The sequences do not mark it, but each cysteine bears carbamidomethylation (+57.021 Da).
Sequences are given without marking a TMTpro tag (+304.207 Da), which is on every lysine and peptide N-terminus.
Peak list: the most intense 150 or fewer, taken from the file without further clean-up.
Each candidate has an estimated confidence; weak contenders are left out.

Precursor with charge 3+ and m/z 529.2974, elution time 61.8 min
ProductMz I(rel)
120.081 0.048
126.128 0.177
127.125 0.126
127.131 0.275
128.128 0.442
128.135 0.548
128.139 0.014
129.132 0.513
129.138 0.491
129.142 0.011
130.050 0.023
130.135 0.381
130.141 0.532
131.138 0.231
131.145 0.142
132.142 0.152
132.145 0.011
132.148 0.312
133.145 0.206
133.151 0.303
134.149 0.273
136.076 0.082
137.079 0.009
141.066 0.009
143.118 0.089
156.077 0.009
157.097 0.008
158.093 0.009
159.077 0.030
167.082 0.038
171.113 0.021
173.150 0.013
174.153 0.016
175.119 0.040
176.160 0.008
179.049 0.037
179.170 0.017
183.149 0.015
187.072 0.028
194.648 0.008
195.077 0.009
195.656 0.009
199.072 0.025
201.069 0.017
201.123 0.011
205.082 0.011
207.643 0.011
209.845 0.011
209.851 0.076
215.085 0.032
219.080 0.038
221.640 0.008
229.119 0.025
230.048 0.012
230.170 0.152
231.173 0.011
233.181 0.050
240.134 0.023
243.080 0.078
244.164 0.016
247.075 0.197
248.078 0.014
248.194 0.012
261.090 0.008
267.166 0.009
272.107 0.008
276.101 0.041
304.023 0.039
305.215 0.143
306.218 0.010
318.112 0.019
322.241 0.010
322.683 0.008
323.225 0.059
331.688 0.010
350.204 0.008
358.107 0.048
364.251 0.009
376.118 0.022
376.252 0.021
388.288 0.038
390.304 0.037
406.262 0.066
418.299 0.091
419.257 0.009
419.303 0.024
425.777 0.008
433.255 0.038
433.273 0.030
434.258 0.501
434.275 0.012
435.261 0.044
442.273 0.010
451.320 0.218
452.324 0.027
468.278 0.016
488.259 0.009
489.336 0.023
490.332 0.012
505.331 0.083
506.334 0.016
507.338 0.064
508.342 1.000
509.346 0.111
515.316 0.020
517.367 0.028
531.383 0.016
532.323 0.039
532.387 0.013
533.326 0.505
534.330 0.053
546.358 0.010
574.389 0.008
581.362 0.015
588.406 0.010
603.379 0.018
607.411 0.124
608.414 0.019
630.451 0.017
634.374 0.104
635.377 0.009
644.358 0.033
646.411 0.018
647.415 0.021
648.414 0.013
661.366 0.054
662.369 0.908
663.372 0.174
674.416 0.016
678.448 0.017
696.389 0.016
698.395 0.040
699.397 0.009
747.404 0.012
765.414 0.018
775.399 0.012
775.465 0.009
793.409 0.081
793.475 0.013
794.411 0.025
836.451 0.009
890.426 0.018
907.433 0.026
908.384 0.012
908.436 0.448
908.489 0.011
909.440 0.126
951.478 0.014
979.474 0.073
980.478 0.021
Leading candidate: EVEMDAVGK (confidence 0.99)
PTMs: only the fixed ones
Molecular formula: C56[13C]14H118N12[15N]4O22S
Calculated monoisotopic mass: 1584.8678 Da
Mass error: +1.6 ppm
Protein's organism: Rattus norvegicus
Neutral mass: 1584.870 Da
Order not fixed by the main ion series: none
Assigned peaks: 451.320 = y1+; 508.342 = y2+; 607.411 = y3+; 678.448 = y4+; 793.475 = y5+; 434.258 = b1+; 533.326 = b2+; 662.369 = b3+; 793.409 = b4+; 908.436 = b5+; 979.474 = b6+; 490.332 = y2-H2O+; 775.465 = y5-H2O+; 515.316 = b2-H2O+; 644.358 = b3-H2O+; 775.399 = b4-H2O+; 890.426 = b5-H2O+; 406.262 = a1+; 505.331 = a2+; 634.374 = a3+; 765.414 = a4+; 951.478 = a6+; 143.118 = internal-AV-CO; 157.097 = internal-VG; 159.077 = internal-DA-CO; 171.113 = internal-AV; 187.072 = internal-DA; 201.123 = internal-VE-CO; 219.080 = internal-MD-CO; 229.119 = internal-VE; 243.080 = internal-EM-H2O; 247.075 = internal-MD; 261.090 = internal-EM; 318.112 = internal-MDA; 358.107 = internal-EMD-H2O; 376.118 = internal-EMD; 305.215 = tag ion; 126.128 = reporter ion; 127.125 = reporter ion; 127.131 = reporter ion; 128.128 = reporter ion; 128.135 = reporter ion; 128.139 = reporter ion; 129.132 = reporter ion; 129.138 = reporter ion; 129.142 = reporter ion; 130.135 = reporter ion; 130.141 = reporter ion; 131.138 = reporter ion; 131.145 = reporter ion; 132.142 = reporter ion; 132.145 = reporter ion; 132.148 = reporter ion; 133.145 = reporter ion; 133.151 = reporter ion; 134.149 = reporter ion; 248.078 = internal-MD isotope; 306.218 = tag ion isotope; 435.261 = b1+ isotope; 452.324 = y1+ isotope; 506.334 = a2+ isotope; 509.346 = y2+ isotope; 534.330 = b2+ isotope; 608.414 = y3+ isotope; 635.377 = a3+ isotope; 663.372 = b3+ isotope; 794.411 = b4+ isotope; 909.440 = b5+ isotope; 980.478 = b6+ isotope

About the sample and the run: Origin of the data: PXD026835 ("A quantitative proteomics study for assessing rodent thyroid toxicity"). organism=Rattus norvegicus. Tissue lysed in RIPA buffer with inhibitors; SP3 digestion with trypsin; TMTpro 16-plex labelling; two fractions; nano-LC (UltiMate 3000, NanoMate ESI) on Q Exactive HF, top-15 data-dependent acquisition. Sample conditions: strain: Wistar (RjHan:WI), male; material: liver; fraction: 1. Enzymatic digestion was performed using trypsin. Mass spectrometer: Q Exactive HF. Fragmentation method: HCD.